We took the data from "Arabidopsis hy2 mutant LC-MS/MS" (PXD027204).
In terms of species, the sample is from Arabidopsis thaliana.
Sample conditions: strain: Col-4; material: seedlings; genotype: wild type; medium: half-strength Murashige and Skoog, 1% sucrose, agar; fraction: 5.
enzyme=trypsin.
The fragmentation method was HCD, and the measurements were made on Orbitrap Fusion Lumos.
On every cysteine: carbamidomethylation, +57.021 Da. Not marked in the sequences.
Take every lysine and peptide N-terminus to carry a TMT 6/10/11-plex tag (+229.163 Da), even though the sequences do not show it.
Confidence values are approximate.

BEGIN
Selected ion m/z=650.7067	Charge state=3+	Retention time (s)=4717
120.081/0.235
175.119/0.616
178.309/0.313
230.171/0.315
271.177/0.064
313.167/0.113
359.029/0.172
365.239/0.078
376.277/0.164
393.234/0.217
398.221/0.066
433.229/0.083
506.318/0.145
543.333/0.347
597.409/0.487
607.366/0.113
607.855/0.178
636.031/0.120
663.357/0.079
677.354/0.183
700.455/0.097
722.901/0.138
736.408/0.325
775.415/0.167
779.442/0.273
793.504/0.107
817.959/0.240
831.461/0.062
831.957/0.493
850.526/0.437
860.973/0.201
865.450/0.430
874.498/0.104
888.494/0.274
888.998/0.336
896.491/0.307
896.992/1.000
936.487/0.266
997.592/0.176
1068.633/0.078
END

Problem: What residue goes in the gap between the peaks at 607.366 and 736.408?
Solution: The difference is 129.042, which corresponds to glutamate (E), residue mass 129.043.

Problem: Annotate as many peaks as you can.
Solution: 175.119 (y1), 597.409 (y5), 543.333 (y10++), 607.855 (y11++), 722.901 (y13++), 779.442 (y14++), 393.234 (b1), 506.318 (b2), 607.366 (b3), 736.408 (b4), 865.450 (b5), 936.487 (b6), 677.354 (b10++), 775.415 (b12++), 831.957 (b13++), 888.494 (b14++), 271.177 (y2-NH3), 793.504 (y7-NH3), 850.526 (y8-NH3), 997.592 (y9-NH3), 1068.633 (y10-NH3), 365.239 (a1), 120.081 (immonium F), 230.171 (tag ion), 888.998 (b14++ isotope)

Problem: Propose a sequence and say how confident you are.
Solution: YITEEAFGGRPVIIR
Reliability: confident, 99%
Could also be: none close

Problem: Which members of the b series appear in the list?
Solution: b1, b2, b3, b4, b5, b6, b10, b12, b13 and b14.

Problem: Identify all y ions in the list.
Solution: y1, y5, y10, y11, y13 and y14.